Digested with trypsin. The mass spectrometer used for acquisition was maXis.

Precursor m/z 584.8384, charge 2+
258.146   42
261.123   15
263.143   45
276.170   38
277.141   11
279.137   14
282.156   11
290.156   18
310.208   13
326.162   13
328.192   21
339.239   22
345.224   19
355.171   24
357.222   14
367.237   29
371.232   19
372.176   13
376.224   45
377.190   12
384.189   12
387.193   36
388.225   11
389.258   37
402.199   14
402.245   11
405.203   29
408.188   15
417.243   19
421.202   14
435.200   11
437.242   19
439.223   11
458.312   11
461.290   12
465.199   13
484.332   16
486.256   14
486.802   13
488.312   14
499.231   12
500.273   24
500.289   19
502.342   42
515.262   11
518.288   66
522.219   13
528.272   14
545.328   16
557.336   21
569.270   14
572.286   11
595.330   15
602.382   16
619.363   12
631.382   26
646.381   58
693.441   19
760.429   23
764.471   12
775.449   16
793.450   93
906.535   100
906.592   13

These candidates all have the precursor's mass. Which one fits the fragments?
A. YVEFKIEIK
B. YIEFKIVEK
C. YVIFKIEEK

C

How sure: 99%
Labelled peaks: y2-H2O+ at 258.146, b2+ at 263.143, int(FK) at 276.170, int(KIE) at 371.232, int(IEE) at 372.176, b3+ at 376.224, y3-H2O+ at 387.193, y6-H2O++ at 388.225, int(IFK) at 389.258, y3+ at 405.203, y4-H2O+ at 500.273, int(IFKI) at 502.342, y4+ at 518.288, y5+ at 646.381, b6+ at 764.471, y6-H2O+ at 775.449, y6+ at 793.450, y7+ at 906.535